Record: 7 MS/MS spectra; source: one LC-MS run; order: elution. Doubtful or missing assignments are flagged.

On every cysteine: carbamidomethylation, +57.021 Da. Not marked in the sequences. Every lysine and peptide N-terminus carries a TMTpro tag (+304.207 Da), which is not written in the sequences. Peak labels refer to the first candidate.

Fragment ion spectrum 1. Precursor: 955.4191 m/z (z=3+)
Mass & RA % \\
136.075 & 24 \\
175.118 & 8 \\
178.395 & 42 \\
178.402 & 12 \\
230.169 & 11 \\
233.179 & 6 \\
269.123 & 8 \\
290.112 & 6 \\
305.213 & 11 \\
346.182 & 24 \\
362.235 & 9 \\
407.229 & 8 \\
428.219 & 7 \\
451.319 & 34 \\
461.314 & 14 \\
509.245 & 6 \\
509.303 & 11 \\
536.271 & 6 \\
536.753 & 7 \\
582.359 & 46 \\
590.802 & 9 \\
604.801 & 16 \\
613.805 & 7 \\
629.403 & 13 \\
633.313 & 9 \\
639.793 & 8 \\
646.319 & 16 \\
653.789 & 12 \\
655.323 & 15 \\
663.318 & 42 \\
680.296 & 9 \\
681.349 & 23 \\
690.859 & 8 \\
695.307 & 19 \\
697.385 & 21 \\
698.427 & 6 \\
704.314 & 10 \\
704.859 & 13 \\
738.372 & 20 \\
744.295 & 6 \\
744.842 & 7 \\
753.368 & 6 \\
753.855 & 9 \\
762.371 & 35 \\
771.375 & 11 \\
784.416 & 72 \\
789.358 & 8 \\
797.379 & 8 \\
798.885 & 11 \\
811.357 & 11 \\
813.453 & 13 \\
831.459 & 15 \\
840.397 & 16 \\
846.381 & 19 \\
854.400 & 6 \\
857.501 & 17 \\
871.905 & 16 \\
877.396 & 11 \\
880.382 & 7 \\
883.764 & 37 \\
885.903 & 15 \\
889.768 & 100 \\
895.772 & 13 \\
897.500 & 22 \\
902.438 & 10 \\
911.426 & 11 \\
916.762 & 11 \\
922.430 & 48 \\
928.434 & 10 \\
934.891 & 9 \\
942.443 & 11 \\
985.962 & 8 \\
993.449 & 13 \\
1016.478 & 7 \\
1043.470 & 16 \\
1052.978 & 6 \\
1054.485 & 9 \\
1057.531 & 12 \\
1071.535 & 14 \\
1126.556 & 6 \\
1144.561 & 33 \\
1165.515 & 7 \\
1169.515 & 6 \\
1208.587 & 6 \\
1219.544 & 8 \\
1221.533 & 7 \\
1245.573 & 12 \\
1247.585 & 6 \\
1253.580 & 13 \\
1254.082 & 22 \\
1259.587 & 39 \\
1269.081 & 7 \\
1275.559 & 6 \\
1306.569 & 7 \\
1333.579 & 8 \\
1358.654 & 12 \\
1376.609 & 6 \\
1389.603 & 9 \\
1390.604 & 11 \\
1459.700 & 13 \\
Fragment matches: 451.319 [y1 +K] | 582.359 [y2 +M] | 697.385 [y3 +D] | 784.416 [y4 +S] | 897.500 [y5 +I] | 1057.531 [y6 +C] | 1144.561 [y7 +S] | 1259.587 [y8 +D] | 1358.654 [y9 +V] | 1459.700 [y10 +T] | 798.885 [y11++ +H] | 461.314 [b1 +R] | 1126.556 [y7-H2O] | 854.400 [y12-H2O++] | 629.403 [b3-H3PO4] | 911.426 [b5-H3PO4] | 1169.515 [b7-H3PO4] | 1306.569 [b8-H3PO4] | 653.789 [b8-H3PO4++] | 704.314 [b9-H3PO4++] | 744.295 [b9-H2O++] | 811.357 [b11-H3PO4++] | 934.891 [b13-H3PO4++] | 922.430 [p-H3PO4+++] | 305.213 [intact tag]
ID: RVS[+79.9663]S[+79.9663]DEEHTVDSCISDMK with an M+1 precursor (prob. 0.85)
Theoretical neutral mass: 2862.2463 Da
Explained intensity: 32%
Cleavages seen: 12 of 17
Measured neutral mass: 2863.235 Da (M+1 peak)
Order taken from the database: V2-E7

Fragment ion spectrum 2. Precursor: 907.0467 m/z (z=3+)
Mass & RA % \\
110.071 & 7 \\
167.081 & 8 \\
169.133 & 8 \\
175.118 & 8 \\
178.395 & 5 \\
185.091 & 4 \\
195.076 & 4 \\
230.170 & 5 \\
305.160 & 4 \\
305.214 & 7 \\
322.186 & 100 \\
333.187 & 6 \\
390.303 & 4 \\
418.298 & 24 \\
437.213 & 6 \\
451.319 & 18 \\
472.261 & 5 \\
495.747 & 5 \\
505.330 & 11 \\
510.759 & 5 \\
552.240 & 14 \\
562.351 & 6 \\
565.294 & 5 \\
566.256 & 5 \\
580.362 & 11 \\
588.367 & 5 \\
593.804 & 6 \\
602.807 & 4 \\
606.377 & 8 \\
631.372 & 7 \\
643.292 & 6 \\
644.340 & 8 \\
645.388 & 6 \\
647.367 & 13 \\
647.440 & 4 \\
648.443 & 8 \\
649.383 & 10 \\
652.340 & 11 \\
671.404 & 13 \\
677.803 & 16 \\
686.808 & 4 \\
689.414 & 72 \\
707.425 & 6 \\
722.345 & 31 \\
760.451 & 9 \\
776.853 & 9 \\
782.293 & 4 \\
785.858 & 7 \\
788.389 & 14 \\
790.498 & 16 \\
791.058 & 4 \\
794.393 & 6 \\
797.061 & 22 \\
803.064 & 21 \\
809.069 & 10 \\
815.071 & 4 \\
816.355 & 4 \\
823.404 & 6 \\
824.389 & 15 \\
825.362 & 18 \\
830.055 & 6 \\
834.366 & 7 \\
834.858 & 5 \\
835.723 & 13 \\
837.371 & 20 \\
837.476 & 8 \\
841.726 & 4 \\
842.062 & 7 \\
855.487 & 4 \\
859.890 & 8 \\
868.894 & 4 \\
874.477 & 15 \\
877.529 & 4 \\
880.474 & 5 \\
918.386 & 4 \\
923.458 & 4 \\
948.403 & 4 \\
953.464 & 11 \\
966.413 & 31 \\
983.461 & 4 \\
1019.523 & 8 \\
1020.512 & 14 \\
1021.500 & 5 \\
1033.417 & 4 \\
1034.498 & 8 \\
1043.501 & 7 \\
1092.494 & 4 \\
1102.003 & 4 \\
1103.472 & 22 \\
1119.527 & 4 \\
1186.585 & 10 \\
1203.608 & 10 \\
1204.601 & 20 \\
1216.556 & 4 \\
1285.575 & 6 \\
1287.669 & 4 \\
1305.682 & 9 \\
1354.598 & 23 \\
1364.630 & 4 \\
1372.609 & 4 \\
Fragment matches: 175.118 [y1 +R] | 322.186 [y2 +F] | 437.213 [y3 +D] | 566.256 [y4 +E] | 722.345 [y6 +GV] | 837.371 [y7 +D] | 966.413 [y8 +E] | 1103.472 [y9 +H] | 552.240 [y9++] | 1216.556 [y10 +L] | 418.298 [b1 +L] | 505.330 [b2 +S] | 606.377 [b3 +T] | 305.160 [y2-NH3] | 948.403 [y8-H2O] | 1285.575 [y11-H3PO4] | 643.292 [y11-H3PO4++] | 1372.609 [y12-H3PO4] | 686.808 [y12-H3PO4++] | 785.858 [y14-H3PO4++] | 588.367 [b3-H2O] | 689.414 [b4-H3PO4] | 953.464 [b6-H3PO4] | 390.303 [a1] | 110.071 [imm(H)] | 305.214 [intact tag]
ID: LSTT[+79.9663]PS[+79.9663]PTSS[+79.9663]LHEDGVEDFR (prob. 0.95)
Theoretical neutral mass: 2718.1189 Da
Explained intensity: 41%
Cleavages seen: 12 of 19
Measured neutral mass: 2718.118 Da
Order taken from the database: T4-S10, G15-V16

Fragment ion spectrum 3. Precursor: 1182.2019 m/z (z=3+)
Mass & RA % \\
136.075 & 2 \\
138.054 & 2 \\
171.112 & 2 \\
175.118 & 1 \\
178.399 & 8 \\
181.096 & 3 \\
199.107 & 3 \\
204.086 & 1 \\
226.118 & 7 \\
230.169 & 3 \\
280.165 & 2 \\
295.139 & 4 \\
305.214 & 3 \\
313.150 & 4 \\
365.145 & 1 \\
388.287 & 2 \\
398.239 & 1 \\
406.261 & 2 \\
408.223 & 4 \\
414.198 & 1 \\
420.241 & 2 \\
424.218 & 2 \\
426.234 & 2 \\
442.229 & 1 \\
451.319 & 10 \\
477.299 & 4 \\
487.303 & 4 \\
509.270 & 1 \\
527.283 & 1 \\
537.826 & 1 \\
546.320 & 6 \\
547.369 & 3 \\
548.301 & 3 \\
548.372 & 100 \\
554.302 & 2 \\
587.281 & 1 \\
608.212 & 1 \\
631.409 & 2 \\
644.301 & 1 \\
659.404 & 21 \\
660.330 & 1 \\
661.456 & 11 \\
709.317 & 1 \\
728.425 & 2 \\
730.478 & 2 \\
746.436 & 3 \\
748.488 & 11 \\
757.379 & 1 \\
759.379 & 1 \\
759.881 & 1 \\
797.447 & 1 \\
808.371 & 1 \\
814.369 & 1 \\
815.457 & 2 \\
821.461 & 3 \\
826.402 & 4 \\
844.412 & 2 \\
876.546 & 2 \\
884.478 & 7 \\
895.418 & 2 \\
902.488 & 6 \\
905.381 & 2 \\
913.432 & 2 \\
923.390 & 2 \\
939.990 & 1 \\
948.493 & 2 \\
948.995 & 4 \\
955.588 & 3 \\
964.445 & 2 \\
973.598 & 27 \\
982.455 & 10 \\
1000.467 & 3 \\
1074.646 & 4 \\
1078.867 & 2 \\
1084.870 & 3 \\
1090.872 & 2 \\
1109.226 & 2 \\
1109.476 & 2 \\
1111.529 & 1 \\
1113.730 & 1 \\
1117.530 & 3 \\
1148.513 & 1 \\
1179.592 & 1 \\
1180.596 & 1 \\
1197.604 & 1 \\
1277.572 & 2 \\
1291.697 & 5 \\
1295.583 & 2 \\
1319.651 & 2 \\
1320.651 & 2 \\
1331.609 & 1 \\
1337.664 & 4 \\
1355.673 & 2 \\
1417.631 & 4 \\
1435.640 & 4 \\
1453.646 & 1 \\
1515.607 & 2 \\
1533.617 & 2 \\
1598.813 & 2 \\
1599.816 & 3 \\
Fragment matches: 451.319 [y1 +K] | 548.372 [y2 +P] | 661.456 [y3 +L] | 748.488 [y4 +S] | 876.546 [y5 +Q] | 973.598 [y6 +P] | 487.303 [y6++] | 1074.646 [y7 +T] | 537.826 [y7++] | 1291.697 [y9 +GC] | 1598.813 [y12 +GSY] | 948.493 [y15++ +PTV] | 406.261 [b1 +T] | 477.299 [b2 +A] | 644.301 [b3 +S[+79.9663]] | 757.379 [b4 +I] | 844.412 [b5 +S] | 730.478 [y4-H2O] | 955.588 [y6-H2O] | 939.990 [y15-NH3++] | 546.320 [b3-H3PO4] | 659.404 [b4-H3PO4] | 746.436 [b5-H3PO4] | 826.402 [b5-H2O] | 913.432 [b6-H2O] | 1000.467 [b7-H3PO4] | 171.112 [internal PT-CO] | 181.096 [internal PT-H2O] | 199.107 [internal PT] | 226.118 [internal PQ] | 295.139 [internal PQS-H2O] | 313.150 [internal PQS] | 365.145 [internal GSYG] | 414.198 [internal TPQS] | 426.234 [internal PQSL] | 442.229 [internal PTVGS] | 136.075 [imm(Y)] | 305.214 [intact tag] | 948.995 [y15++ iso1] | 1599.816 [y12 iso1]
ID: TAS[+79.9663]ISSS[+79.9663]PSEGT[+79.9663]PTVGSYGCTPQSLPK (prob. 0.35) / TAS[+79.9663]ISS[+79.9663]SPSEGT[+79.9663]PTVGSYGCTPQSLPK (prob. 0.30) / TAS[+79.9663]ISSS[+79.9663]PS[+79.9663]EGTPTVGSYGCTPQSLPK (prob. 0.10) / TAS[+79.9663]ISS[+79.9663]SPS[+79.9663]EGTPTVGSYGCTPQSLPK (prob. 0.10)
Same sequence; the site is what is uncertain.
Measured neutral mass: 3543.584 Da

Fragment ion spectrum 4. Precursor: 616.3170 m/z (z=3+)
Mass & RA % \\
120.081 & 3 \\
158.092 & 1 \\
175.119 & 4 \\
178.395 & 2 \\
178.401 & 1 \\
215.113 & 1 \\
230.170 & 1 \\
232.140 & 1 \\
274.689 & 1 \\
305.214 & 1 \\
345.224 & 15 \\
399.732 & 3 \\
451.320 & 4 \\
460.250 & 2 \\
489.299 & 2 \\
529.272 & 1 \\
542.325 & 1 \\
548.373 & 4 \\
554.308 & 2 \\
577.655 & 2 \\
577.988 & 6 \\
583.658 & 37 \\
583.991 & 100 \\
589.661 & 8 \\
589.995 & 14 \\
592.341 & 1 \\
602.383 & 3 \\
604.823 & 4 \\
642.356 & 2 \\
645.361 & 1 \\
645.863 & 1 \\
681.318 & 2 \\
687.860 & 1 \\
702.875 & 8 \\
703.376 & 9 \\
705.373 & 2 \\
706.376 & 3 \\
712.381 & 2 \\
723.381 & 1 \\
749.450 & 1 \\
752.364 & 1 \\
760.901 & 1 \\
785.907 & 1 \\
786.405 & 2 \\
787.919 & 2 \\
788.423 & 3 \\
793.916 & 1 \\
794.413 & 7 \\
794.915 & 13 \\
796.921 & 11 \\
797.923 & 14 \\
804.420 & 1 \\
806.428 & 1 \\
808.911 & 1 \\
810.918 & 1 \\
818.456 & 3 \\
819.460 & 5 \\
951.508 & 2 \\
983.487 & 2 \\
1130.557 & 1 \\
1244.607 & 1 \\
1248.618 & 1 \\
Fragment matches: 175.119 [y1 +R] | 232.140 [y2 +G] | 345.224 [y3 +L] | 460.250 [y4 +D] | 489.299 [b2 +PS] | 602.383 [b3 +L] | 749.450 [b4 +F] | 951.508 [b6 +SD] | 554.308 [b7++ +R] | 158.092 [y1-NH3] | 215.113 [y2-NH3] | 529.272 [y5-H3PO4] | 642.356 [y6-H3PO4] | 399.732 [y7-H3PO4++] | 645.361 [b9-H3PO4++] | 702.875 [b10-H3PO4++] | 583.658 [p-H3PO4+++] | 120.081 [imm(F)] | 305.214 [intact tag] | 645.863 [b9-H3PO4++ iso1] | 703.376 [b10-H3PO4++ iso1]
ID: PSLFSDRLS[+79.9663]DLGR (prob. 0.99)
Theoretical neutral mass: 1845.9311 Da
Explained intensity: 31%
Cleavages seen: 9 of 12
Measured neutral mass: 1845.929 Da
Order taken from the database: P1-S2, S5-D6, L8-S9

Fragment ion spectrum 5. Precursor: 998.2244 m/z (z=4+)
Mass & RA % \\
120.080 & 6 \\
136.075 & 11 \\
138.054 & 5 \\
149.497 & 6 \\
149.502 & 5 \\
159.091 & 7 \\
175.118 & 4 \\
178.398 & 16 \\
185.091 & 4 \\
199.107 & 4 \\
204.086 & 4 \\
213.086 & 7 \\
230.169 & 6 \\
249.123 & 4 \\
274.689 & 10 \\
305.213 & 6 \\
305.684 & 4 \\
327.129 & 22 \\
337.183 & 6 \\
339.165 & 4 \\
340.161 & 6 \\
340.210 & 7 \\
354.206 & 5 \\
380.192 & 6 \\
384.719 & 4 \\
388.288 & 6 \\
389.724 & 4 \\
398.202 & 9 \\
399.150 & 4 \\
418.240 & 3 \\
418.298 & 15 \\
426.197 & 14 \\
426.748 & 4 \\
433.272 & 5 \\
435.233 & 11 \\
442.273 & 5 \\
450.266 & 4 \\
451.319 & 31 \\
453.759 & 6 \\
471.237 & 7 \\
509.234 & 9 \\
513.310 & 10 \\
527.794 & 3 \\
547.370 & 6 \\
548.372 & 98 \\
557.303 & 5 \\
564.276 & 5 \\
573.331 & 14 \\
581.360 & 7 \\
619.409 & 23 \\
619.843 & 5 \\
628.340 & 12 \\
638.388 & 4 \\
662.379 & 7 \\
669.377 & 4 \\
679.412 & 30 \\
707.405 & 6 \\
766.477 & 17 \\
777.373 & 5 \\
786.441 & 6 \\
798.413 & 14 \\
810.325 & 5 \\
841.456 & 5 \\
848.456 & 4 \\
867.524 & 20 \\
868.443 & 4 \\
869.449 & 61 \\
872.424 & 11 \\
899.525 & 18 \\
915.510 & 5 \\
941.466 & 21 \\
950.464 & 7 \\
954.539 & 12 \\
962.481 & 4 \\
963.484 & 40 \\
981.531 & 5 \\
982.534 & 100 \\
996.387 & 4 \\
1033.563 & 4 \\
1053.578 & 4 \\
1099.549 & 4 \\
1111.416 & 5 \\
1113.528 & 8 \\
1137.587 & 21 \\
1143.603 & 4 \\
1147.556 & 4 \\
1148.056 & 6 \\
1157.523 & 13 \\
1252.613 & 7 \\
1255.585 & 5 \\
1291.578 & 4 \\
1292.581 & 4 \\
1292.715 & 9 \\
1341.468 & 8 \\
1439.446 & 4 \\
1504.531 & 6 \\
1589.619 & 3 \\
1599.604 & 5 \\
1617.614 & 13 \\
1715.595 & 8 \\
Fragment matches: 451.319 [y1 +K] | 548.372 [y2 +P] | 274.689 [y2++] | 619.409 [y3 +A] | 766.477 [y4 +F] | 867.524 [y5 +T] | 1292.715 [y9] | 418.298 [b1 +I] | 581.360 [b2 +Y] | 638.388 [b3 +G] | 798.413 [b4 +C] | 869.449 [b5 +A] | 982.534 [b6 +L] | 841.456 [a5] | 954.539 [a6] | 185.091 [internal PD-CO] | 213.086 [internal PD] | 249.123 [internal TF] | 327.129 [internal PDN] | 426.197 [internal PDNV] | 120.080 [imm(F)] | 136.075 [imm(Y)] | 305.213 [intact tag]
ID: IYGCALPPGS[+79.9663]SEGSEGEDDDYLPDNVTFAPK with an M+1 precursor (prob. 0.30) / IYGCALPPGSS[+79.9663]EGSEGEDDDYLPDNVTFAPK with an M+1 precursor (prob. 0.30) / IYGCALPPGSSEGS[+79.9663]EGEDDDYLPDNVTFAPK with an M+1 precursor (prob. 0.25)
Same sequence; the site is what is uncertain.
Measured neutral mass: 3988.868 Da (M+1 peak)

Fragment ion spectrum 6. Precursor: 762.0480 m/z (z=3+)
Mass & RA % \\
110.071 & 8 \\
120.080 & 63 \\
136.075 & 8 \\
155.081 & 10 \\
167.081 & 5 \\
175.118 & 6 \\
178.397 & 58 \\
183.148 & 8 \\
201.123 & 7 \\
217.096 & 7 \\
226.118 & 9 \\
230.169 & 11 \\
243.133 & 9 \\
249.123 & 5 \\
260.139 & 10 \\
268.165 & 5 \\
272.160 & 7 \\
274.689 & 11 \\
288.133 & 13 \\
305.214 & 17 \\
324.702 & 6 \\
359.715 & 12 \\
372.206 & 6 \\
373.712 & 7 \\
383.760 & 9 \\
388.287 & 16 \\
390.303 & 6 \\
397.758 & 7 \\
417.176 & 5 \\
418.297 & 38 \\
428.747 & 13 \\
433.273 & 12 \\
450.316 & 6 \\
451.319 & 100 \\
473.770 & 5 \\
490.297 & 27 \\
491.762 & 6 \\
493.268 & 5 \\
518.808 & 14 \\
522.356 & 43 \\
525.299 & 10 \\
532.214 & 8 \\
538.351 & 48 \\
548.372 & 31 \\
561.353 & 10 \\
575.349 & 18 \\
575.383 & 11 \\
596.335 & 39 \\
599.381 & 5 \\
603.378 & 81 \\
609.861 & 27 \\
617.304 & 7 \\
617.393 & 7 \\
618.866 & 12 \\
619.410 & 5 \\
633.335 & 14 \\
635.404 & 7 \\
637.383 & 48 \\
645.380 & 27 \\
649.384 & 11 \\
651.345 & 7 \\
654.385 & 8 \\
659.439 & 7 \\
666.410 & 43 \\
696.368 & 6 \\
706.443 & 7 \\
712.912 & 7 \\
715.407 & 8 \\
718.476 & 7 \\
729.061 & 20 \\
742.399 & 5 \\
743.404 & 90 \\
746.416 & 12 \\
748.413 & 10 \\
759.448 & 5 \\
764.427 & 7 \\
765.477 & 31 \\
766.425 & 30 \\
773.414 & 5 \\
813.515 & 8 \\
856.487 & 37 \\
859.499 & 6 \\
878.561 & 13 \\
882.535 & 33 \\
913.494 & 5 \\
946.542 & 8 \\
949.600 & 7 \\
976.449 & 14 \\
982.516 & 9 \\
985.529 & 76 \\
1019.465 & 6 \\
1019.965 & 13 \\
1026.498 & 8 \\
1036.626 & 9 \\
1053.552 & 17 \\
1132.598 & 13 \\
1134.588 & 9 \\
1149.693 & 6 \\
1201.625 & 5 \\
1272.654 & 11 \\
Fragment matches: 451.319 [y1 +K] | 522.356 [y2 +A] | 637.383 [y3 +D] | 766.425 [y4 +E] | 913.494 [y5 +F] | 525.299 [b2 +GY] | 596.335 [b3 +A] | 743.404 [b4 +F] | 856.487 [b5 +I] | 985.529 [b6 +E] | 1132.598 [b7 +F] | 748.413 [y4-H2O] | 982.516 [y6-H3PO4] | 491.762 [y6-H3PO4++] | 1053.552 [y7-H3PO4] | 1272.654 [b9-H3PO4] | 715.407 [a4] | 120.080 [imm(F)] | 136.075 [imm(Y)] | 305.214 [intact tag]
ID: GYAFIEFAS[+79.9663]FEDAK with an M+1 precursor (prob. 0.99)
Theoretical neutral mass: 2282.1157 Da
Explained intensity: 38%
Cleavages seen: 11 of 13
Measured neutral mass: 2283.122 Da (M+1 peak)
Order taken from the database: G1-Y2, A8-S9

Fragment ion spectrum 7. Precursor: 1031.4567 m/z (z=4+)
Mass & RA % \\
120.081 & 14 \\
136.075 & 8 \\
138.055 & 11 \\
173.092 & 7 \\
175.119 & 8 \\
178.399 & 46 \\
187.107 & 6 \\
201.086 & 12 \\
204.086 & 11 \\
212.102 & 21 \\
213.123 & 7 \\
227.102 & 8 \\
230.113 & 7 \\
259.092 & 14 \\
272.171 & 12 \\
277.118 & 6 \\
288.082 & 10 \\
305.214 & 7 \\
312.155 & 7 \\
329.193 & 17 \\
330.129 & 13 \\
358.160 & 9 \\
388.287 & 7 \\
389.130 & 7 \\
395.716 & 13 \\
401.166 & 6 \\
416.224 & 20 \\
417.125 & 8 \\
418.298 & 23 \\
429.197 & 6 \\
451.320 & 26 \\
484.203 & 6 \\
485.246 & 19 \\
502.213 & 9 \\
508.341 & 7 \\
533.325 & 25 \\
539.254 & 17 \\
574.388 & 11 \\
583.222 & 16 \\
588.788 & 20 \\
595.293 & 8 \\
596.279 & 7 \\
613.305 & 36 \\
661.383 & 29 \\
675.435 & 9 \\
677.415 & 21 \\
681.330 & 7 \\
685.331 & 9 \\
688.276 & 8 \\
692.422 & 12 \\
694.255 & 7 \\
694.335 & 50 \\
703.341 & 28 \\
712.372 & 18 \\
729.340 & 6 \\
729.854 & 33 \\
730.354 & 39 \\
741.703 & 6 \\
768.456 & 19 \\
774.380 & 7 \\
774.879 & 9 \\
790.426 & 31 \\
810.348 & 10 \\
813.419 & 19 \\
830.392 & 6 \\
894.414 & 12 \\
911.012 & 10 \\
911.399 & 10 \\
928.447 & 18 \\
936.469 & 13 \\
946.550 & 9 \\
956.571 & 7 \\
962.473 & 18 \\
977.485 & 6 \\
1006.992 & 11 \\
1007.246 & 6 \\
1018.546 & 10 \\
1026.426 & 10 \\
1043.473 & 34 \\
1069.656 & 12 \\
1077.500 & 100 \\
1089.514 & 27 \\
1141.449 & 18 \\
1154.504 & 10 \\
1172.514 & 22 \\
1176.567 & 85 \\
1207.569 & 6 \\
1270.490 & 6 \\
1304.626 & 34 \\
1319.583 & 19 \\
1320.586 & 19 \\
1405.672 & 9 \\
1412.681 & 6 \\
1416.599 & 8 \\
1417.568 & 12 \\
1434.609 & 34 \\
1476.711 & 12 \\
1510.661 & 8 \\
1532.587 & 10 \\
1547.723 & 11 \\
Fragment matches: 175.119 [y1 +R] | 272.171 [y2 +P] | 329.193 [y3 +G] | 416.224 [y4 +S] | 583.222 [y5 +S[+79.9663]] | 810.348 [y7 +VQ] | 911.399 [y8 +T] | 1026.426 [y9 +D] | 1141.449 [y10 +D] | 1270.490 [y11 +E] | 1417.568 [y12 +F] | 1532.587 [y13 +D] | 418.298 [b1 +L] | 533.325 [b2 +D] | 661.383 [b3 +Q] | 790.426 [b4 +E] | 962.473 [b6 +GD] | 1077.500 [b7 +D] | 1176.567 [b8 +V] | 1304.626 [b9 +Q] | 1405.672 [b10 +T] | 1476.711 [b11 +A] | 485.246 [y5-H3PO4] | 613.305 [y6-H3PO4] | 694.255 [y6-NH3] | 712.372 [y7-H3PO4] | 813.419 [y8-H3PO4] | 928.447 [y9-H3PO4] | 1043.473 [y10-H3PO4] | 1172.514 [y11-H3PO4] | 1319.583 [y12-H3PO4] | 1434.609 [y13-H3PO4] | 173.092 [internal TA] | 201.086 [internal AE] | 212.102 [internal QT-H2O] | 230.113 [internal QT] | 259.092 [internal EE] | 277.118 [internal FE] | 288.082 [internal GDD] | 330.129 [internal DDV] | 358.160 [internal EEV] | 389.130 [internal DGDT] | 401.166 [internal AAEE] | 417.125 [internal EGDD] | 429.197 [internal AEEV] | 120.081 [imm(F)] | 305.214 [intact tag] | 1320.586 [y12-H3PO4 iso1]
ID: LDQEGDDVQTAAEEVLADGDTLDFEDDTVQS[+79.9663]SGPR with an M+1 precursor (prob. 0.95)
Theoretical neutral mass: 4120.8082 Da
Explained intensity: 57%
Cleavages seen: 22 of 34
Measured neutral mass: 4121.798 Da (M+1 peak)
Order taken from the database: G5-D6, A12-L22, V29-Q30

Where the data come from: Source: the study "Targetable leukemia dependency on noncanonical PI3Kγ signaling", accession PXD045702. Sample: Homo sapiens. Digestion was done with trypsin. The peptide ions were fragmented by HCD; the mass spectrometer was Orbitrap Fusion Lumos.